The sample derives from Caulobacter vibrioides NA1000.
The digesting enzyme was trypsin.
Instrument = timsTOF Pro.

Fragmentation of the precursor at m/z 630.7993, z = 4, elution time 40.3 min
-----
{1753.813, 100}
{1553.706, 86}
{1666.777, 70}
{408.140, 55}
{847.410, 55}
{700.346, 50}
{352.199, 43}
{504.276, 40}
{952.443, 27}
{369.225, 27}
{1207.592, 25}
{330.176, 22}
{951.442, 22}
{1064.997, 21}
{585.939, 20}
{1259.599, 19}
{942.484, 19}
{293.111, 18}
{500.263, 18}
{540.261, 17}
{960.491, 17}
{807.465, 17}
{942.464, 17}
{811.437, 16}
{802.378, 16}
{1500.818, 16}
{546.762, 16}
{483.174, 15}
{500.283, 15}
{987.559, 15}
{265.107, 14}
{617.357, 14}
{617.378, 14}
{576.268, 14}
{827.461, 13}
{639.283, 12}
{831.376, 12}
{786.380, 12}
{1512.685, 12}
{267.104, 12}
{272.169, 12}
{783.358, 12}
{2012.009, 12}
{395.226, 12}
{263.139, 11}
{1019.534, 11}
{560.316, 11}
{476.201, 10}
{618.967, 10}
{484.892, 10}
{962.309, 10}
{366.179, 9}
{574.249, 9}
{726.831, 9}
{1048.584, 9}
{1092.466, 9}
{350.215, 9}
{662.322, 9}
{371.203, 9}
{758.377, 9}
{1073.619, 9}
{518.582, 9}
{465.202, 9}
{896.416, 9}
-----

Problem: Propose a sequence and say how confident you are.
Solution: VYEDLFSLTDEHEMGHIELSR, confident

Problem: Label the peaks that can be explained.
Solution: b2 = 263.139; int YED = 408.140; y12^3 = 484.892; y4 = 504.276; y13^3 = 518.582; y5 = 617.357; y12^2 = 726.831; y7 = 811.437; y8 = 942.484; y18^2 = 1064.997; y13 = 1553.706; y14 = 1666.777; y15 = 1753.813
Likely interfering peptide: EGLLFEAMPPR (2+), giving y2 = 272.169; y3 = 369.225; y4 = 500.263; y6 = 700.346; y7 = 847.410; y8 = 960.491